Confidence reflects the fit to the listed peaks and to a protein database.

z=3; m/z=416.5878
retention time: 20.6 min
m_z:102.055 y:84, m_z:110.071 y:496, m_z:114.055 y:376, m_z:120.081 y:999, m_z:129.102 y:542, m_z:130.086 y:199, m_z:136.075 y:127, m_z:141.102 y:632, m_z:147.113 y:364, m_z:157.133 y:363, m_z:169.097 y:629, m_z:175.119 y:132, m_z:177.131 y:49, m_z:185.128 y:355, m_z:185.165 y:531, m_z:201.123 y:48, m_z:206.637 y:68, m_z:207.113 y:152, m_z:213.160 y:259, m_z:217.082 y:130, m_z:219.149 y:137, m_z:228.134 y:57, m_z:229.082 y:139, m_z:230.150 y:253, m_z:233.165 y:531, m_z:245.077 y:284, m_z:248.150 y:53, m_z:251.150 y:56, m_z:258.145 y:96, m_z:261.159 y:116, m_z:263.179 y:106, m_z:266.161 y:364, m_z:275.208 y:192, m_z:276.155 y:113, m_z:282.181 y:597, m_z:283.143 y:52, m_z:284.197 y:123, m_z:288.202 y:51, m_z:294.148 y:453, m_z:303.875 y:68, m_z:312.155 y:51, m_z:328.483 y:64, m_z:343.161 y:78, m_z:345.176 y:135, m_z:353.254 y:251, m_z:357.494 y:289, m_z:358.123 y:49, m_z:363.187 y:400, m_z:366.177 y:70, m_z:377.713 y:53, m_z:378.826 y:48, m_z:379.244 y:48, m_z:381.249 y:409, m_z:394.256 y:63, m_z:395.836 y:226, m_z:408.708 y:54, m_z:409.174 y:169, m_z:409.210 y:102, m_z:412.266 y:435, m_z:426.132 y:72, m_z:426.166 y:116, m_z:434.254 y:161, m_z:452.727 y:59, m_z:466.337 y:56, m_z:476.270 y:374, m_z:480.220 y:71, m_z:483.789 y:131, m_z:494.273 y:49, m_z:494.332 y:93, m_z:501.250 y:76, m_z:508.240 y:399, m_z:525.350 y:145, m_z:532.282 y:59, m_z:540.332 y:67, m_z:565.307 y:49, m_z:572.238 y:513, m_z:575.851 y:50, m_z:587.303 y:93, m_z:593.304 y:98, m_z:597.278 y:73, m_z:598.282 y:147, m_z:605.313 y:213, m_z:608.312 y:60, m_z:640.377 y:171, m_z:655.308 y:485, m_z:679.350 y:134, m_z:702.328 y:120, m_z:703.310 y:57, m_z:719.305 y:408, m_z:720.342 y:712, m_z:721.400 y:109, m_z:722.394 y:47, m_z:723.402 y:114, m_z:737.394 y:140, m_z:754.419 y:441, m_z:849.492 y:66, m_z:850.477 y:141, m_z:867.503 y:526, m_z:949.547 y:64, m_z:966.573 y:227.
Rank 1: PALVLNDIHKK
Conf.: near certain
Calculated mass: 1246.7398 Da
Bonds covered: 10 of 10
Protein match: Dystroglycan 1 (DAG1, Q14118)
Location: 616-626
Observed mass: 1246.742 Da
Stretches of unproven order: none
Identified fragments: 110.071 -> immonium H, 129.102 -> y1-H2O, 130.086 -> y1-NH3, 141.102 -> a2, 147.113 -> y1, 169.097 -> b2, 206.637 -> y3++, 263.179 -> y4++, 275.208 -> y2, 282.181 -> b3, 284.197 -> internal ALV, 343.161 -> internal LND, 353.254 -> a4, 366.177 -> internal DIH, 377.713 -> y6++, 379.244 -> internal IHK, 381.249 -> b4, 394.256 -> y3-H2O, 412.266 -> y3, 434.254 -> y7++, 466.337 -> a5, 480.220 -> internal NDIH, 483.789 -> y8++, 494.273 -> internal DIHK, 494.332 -> b5, 525.350 -> y4, 540.332 -> y9++, 575.851 -> y10++, 640.377 -> y5, 723.402 -> b7, 737.394 -> y6-NH3, 754.419 -> y6, 849.492 -> y7-H2O, 850.477 -> y7-NH3, 867.503 -> y7, 949.547 -> y8-NH3, 966.573 -> y8

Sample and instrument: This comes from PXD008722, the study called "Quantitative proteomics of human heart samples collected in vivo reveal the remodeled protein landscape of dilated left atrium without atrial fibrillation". The sample was taken from Homo sapiens. The digest was prepared with trypsin. Setup: Q Exactive, HCD.